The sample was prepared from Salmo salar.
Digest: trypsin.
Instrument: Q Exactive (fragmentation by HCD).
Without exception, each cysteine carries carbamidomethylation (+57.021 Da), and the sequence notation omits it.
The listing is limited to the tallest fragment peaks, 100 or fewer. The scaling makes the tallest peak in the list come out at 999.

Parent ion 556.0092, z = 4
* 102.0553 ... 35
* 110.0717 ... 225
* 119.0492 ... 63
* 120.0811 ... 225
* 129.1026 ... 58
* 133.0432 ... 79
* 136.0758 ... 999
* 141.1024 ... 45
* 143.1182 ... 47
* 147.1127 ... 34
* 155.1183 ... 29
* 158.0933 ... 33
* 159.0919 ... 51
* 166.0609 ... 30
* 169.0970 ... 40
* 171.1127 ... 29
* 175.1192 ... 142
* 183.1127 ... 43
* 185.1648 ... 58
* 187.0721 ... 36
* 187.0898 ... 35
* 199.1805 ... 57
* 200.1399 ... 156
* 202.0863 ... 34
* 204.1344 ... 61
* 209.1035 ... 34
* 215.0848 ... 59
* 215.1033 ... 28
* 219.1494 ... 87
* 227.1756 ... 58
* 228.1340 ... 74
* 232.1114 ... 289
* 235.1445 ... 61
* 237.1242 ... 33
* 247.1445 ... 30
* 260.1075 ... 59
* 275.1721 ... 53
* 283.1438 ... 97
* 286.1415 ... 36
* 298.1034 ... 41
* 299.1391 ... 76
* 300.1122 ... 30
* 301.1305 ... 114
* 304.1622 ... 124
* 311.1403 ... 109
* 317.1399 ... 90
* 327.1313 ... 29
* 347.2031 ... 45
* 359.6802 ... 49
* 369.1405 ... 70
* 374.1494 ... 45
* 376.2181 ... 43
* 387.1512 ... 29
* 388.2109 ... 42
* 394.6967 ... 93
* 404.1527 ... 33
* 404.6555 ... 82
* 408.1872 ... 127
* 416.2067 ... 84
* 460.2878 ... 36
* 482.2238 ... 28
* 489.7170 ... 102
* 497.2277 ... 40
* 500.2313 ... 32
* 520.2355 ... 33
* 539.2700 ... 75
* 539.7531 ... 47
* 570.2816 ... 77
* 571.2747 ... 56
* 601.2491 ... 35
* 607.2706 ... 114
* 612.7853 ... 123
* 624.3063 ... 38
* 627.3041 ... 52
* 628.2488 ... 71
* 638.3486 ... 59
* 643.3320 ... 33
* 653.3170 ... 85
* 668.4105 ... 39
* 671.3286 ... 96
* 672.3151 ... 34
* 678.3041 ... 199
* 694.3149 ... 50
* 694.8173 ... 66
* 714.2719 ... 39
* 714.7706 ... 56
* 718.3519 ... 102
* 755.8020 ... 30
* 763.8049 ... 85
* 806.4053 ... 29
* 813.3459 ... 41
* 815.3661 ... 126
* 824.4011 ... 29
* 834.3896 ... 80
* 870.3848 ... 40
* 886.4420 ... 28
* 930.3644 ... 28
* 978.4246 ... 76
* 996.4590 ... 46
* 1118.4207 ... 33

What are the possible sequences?
CRVPGTYYFVYHASSEER
Estimated confidence: 99%

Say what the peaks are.
175.1192: y1+, 304.1622: y2+, 520.2355: y4+, 607.2706: y5+, 678.3041: y6+, 815.3661: y7+, 408.1872: y7++, 978.4246: y8+, 489.7170: y8++, 612.7853: y10++, 694.3149: y11++, 317.1399: b2+, 416.2067: b3+, 570.2816: b5+, 671.3286: b6+, 834.3896: b7+, 158.0933: y1-NH3+, 300.1122: b2-NH3+, 653.3170: b6-H2O+, 694.8173: b11-H2O++, 133.0432: a1+, 388.2109: a3+, 643.3320: a6+, 209.1035: int HA, 219.1494: int FV-CO, 247.1445: int FV, 283.1438: int YF-CO, 299.1391: int YY-CO, 301.1305: int YH, 311.1403: int YF, 327.1313: int YY, 102.0553: immonium E, 110.0717: immonium H, 120.0811: immonium F, 136.0758: immonium Y
Likely interfering peptide: EADAIAVDGGEVYTAGK [z=3] - 147.1127: y1+, 204.1344: y2+, 275.1721: y3+, 376.2181: y4+, 387.1512: b4+, 500.2313: b5+, 571.2747: b6+, 638.3486: y6+, 996.4590: y10+